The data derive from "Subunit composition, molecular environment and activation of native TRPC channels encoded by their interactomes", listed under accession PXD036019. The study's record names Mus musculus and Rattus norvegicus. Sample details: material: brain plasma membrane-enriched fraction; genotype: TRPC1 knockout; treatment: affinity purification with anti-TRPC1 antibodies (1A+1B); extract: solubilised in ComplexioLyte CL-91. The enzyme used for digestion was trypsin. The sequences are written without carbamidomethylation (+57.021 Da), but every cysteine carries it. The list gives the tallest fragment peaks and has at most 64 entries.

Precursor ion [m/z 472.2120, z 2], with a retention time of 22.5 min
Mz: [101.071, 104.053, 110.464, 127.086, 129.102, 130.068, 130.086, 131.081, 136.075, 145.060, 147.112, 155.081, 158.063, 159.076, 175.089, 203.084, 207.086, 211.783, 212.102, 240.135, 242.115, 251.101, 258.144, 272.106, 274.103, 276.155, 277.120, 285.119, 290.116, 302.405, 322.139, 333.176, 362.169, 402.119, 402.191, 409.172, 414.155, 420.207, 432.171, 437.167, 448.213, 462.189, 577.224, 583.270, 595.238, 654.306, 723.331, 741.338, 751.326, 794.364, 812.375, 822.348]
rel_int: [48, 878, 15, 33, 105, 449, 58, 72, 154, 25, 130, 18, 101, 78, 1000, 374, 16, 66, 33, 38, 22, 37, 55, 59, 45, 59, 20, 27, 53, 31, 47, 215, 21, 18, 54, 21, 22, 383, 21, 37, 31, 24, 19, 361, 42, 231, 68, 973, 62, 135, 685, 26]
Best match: MASAYSGEK
Match probability: 0.99
Modifications: none
Theoretical neutral mass: 942.4117 Da
Precursor error: -2.4 ppm
Intensity explained: 84%
Cleavages seen: 8 of 8
From protein: Protein bassoon (Bsn, O88737)
Precursor neutral mass: 942.409 Da
Order taken from the database: none
Peak labels: 104.05 is imm M | 129.10 is y1-H2O | 130.09 is y1-NH3 | 131.08 is internal-AS-CO | 136.08 is imm Y | 145.06 is internal-SG | 147.11 is y1 | 159.08 is internal-AS | 175.09 is a2 | 203.08 is b2 | 251.10 is internal-YS | 258.14 is y2-H2O | 272.11 is b3-H2O | 274.10 is internal-SGE | 276.16 is y2 | 290.12 is b3 | 322.14 is internal-SAY | 333.18 is y3 | 362.17 is y7-H2O++ | 402.19 is y4-H2O | 409.17 is internal-SAYS | 420.21 is y4 | 437.17 is internal-YSGE | 583.27 is y5 | 654.31 is y6 | 723.33 is y7-H2O | 741.34 is y7 | 794.36 is y8-H2O | 812.38 is y8